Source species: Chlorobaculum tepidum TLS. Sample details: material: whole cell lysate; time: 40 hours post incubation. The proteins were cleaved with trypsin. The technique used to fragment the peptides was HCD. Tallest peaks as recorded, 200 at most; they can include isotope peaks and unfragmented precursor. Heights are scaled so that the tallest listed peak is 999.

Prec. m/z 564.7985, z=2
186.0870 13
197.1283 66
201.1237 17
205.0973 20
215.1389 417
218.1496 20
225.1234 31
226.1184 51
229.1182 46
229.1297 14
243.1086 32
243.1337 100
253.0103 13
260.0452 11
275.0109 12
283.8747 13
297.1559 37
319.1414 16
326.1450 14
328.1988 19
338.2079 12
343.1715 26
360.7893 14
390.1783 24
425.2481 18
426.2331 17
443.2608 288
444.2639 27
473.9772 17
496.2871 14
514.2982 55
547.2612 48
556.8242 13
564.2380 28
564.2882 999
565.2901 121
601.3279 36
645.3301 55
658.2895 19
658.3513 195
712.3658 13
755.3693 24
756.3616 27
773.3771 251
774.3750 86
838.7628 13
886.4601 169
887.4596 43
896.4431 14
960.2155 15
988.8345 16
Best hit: EILDGSAPQAK
Chance of being right: 0.99
Modified residues: none; Elemental formula: C48H81N13O18; Calculated monoisotopic mass: 1127.5823 Da; Bonds covered: 7 of 10; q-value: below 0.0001; Source protein: Anthranilate phosphoribosyltransferase (trpD, Q8KC17); Species: Chlorobaculum tepidum; Observed mass: 1127.582 Da
Ions assigned:
mz,ion
201.1237,y2-NH3
215.1389,a2
218.1496,y2
225.1234,b2-H2O
226.1184,PQ internal
229.1182,LD internal
243.1337,b2
297.1559,APQ internal
328.1988,y3-H2O
338.2079,b3-H2O
425.2481,y4-H2O
426.2331,y4-NH3
443.2608,y4
444.2639,y4 iso1
514.2982,y5
601.3279,y6
658.3513,y7
755.3693,y8-H2O
773.3771,y8
886.4601,y9
Probably mixed in: GANLEGANLDR [z=2] - b3 243.1086, y6 645.3301, y7 774.3750, y8 887.4596